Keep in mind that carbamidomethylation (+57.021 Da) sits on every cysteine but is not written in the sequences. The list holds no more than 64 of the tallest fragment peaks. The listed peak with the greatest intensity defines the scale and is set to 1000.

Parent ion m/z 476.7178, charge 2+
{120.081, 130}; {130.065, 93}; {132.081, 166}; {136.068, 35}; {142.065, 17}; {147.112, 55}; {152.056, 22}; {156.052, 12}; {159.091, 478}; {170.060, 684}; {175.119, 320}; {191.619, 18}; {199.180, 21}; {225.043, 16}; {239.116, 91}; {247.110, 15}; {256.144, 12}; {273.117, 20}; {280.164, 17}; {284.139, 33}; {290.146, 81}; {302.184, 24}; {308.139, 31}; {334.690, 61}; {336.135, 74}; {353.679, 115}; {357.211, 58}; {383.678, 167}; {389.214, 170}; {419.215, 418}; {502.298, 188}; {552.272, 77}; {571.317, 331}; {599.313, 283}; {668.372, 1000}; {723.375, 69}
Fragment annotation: 159.091 [W immonium] | 175.119 [y1+] | 256.144 [a2+] | 273.117 [y2-NH3+] | 284.139 [b2+] | 290.146 [y2+] | 334.690 [y6-H3PO4++] | 383.678 [y6++] | 389.214 [y3+] | 502.298 [y4+] | 571.317 [y5-H3PO4+] | 668.372 [y6-H3PO4+]
Candidate peptides:
  WPS(+79.97)LVDR [very strong]
Monoisotopic mass: 951.4215 Da
Precursor mass error: -0.5 ppm
Cleavages seen: 6 of 6
Source protein: Lysosomal-trafficking regulator (LYST, Q99698)
Protein's organism: Homo sapiens

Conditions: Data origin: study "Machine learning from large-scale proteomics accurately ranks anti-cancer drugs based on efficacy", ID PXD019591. The sample was obtained from Homo sapiens. Sample conditions: material: cancer cell line. For digestion, trypsin was used. MS used: Q Exactive Plus.